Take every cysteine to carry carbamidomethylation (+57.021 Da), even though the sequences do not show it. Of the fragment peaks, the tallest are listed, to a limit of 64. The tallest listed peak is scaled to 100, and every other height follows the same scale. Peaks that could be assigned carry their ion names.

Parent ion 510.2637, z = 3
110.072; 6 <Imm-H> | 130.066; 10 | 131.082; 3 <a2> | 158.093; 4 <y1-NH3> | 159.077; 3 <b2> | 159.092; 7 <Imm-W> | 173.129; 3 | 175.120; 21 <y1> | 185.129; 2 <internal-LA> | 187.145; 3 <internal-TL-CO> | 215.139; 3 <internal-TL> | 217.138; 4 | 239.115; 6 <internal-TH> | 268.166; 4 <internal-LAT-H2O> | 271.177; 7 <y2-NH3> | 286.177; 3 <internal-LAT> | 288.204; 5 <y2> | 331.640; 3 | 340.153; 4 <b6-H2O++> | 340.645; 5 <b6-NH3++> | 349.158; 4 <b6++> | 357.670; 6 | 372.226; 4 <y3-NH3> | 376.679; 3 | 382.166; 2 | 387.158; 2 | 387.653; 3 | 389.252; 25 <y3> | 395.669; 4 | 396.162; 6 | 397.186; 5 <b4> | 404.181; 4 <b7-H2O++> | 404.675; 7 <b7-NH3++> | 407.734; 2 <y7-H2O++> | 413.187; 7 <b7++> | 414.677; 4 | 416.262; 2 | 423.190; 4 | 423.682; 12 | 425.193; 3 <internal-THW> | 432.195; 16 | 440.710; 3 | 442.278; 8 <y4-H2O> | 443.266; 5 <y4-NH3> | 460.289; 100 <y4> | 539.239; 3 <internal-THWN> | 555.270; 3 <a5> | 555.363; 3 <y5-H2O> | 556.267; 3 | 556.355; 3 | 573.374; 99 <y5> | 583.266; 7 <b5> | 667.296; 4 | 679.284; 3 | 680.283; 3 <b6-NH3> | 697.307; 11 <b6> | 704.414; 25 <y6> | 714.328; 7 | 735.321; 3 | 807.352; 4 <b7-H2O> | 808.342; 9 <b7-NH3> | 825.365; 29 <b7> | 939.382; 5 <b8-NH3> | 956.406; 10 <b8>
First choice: GTTHWNQMLATLR (confidence 99%)
Elemental formula: C66H105N21O19S | Calculated monoisotopic mass: 1527.7616 Da | Precursor error: +5.0 ppm | Share of listed intensity explained: 81% | Species: Homo sapiens | Measured neutral mass: 1527.769 Da

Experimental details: In terms of species, the sample is from Homo sapiens. Fragmentation technique: HCD.